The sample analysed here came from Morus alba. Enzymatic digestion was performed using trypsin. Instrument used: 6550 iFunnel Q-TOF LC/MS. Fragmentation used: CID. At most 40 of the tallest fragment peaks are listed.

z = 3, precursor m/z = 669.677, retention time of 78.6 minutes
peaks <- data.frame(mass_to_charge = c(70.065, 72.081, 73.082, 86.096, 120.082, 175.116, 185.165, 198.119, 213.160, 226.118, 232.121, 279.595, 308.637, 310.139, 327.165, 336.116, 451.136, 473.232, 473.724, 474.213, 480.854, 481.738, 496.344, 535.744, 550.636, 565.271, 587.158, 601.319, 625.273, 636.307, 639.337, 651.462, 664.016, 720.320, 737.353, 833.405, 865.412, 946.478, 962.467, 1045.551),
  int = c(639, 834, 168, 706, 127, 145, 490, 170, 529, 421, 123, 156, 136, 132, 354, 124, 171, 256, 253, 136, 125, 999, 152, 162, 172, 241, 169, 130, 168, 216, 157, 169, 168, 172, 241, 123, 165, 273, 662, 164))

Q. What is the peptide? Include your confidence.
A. IVIGLYGDDVPQTAENFR (99%)

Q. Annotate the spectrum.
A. [(70.065, "P immonium"), (72.081, "V immonium"), (86.096, "L/I immonium"), (120.082, "F immonium"), (175.116, "y1+"), (185.165, "a2+"), (213.160, "b2+"), (226.118, "int PQ"), (310.139, "y5-NH3++"), (327.165, "int PQT"), (336.116, "int YGD"), (473.232, "y8-NH3++"), (481.738, "y8++"), (496.344, "b5+"), (565.271, "y4+"), (636.307, "y5+"), (720.320, "y6-NH3+"), (737.353, "y6+"), (865.412, "y7+"), (946.478, "b9+"), (962.467, "y8+"), (1045.551, "b10+")]

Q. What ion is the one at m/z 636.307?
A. The ion y5+ gives the peak at m/z 636.307; it corresponds to the last 5 residues (AENFR), charge 1+.

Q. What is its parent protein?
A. Peptidyl-prolyl cis-trans isomerase (L484_017475, W9QW97, Morus notabilis), residues 113 to 130.

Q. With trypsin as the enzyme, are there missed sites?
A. Count: 0.